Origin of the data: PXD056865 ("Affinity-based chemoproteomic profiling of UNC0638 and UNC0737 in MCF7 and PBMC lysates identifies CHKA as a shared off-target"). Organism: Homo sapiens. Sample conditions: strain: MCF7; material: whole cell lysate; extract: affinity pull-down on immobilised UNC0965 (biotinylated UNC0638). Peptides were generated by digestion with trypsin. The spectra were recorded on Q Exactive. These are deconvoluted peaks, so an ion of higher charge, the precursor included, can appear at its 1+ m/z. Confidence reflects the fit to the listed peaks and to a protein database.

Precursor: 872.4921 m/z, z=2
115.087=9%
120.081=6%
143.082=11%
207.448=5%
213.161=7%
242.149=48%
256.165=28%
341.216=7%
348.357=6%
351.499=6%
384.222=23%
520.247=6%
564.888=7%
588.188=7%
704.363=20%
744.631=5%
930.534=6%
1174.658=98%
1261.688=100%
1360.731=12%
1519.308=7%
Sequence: [+43.0058]-VIQVSPFLLALSGNSR
Reliability: more likely than not, 80%
Could also be: none in contention
Measured neutral mass: 1742.970 Da
Annotation:
m/z 1261.688: y12
m/z 1174.658: y11
m/z 242.149: int. IQ
m/z 256.165: b2
m/z 384.222: b3
m/z 704.363: y7
m/z 143.082: b1
m/z 115.087: a1
m/z 341.216: int. IQV
m/z 520.247: y5
m/z 930.534: y9
m/z 120.081: immonium F